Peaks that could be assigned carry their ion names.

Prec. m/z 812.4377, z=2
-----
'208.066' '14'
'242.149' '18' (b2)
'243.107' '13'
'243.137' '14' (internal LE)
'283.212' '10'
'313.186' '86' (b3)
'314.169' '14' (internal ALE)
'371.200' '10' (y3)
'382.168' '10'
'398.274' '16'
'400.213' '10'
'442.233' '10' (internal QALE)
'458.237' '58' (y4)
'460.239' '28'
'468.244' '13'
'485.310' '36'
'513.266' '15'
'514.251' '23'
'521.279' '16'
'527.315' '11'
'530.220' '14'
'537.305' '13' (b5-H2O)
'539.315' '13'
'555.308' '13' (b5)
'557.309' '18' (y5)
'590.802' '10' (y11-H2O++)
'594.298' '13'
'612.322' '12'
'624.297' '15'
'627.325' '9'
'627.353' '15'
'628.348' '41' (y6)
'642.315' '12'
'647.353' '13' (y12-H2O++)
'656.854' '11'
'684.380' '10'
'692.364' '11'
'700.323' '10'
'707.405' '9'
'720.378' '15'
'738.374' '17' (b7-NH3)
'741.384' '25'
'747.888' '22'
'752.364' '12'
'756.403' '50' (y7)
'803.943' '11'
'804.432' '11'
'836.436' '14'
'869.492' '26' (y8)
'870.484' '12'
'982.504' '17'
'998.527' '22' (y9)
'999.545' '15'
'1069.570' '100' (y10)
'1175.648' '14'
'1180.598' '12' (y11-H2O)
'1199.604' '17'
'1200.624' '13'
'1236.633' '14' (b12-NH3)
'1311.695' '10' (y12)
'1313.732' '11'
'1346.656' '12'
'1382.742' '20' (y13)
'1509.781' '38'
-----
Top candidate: IQALEAELQAVSHSK
Probability: 99%
Mods: none; Molecular formula: C70H118N20O24; Monoisotopic mass: 1622.8628 Da; Precursor mass error: -1.2 ppm; Share of listed intensity explained: 48%; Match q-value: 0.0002; Organism: Homo sapiens; Precursor neutral mass: 1622.861 Da

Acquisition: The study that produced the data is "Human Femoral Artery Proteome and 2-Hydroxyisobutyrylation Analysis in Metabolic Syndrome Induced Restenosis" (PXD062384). Sample: Homo sapiens. Digestion: trypsin. The mass spectrometer was timsTOF Pro. The software merged each recognised isotope cluster into one peak at charge 1.